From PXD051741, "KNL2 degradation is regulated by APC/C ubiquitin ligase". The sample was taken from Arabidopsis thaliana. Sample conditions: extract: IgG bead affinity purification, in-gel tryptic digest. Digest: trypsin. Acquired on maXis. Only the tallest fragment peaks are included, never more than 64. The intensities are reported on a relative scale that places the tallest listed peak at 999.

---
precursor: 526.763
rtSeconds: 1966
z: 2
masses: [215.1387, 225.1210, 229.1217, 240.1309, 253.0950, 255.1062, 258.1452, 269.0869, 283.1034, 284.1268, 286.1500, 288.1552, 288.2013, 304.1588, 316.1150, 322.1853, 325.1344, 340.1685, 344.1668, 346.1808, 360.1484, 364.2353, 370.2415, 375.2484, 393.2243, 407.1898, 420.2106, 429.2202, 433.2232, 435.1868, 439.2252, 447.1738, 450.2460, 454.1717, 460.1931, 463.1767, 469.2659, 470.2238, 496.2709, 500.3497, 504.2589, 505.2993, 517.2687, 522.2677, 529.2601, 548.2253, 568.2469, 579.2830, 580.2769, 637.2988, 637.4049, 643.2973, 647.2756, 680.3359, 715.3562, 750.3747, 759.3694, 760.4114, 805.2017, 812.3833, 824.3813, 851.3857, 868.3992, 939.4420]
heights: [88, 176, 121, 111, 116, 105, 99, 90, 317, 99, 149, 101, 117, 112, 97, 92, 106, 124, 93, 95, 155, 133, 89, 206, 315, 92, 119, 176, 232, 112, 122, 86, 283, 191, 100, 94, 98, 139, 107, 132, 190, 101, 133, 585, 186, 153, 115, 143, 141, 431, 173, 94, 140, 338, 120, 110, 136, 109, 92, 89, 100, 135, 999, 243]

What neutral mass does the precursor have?
Take the m/z, subtract 1.00728, multiply what remains by 2, and you get 1051.511 Da.

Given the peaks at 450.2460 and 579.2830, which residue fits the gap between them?
Observed difference: 129.0370. Matching residue: glutamate (E). Residue mass: 129.0426.

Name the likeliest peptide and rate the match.
- LAGMTEFQR - confident, 99%

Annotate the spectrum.
y7: 868.3992
y5: 680.3359
y3: 450.2460
y8: 939.4420
y3-NH3: 433.2232
y2-NH3: 286.1500
y4: 579.2830
y8²⁺: 470.2238
y7-NH3: 851.3857

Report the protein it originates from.
Protein RTF1 homolog (VIP5, Q9C950), residues 113 to 121; it is shared, with other genes numbering 2.

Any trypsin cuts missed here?
No missed sites.

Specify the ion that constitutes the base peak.
The peak at m/z 868.3992 is the ion y7, which here means the last 7 residues (GMTEFQR), charge 1+.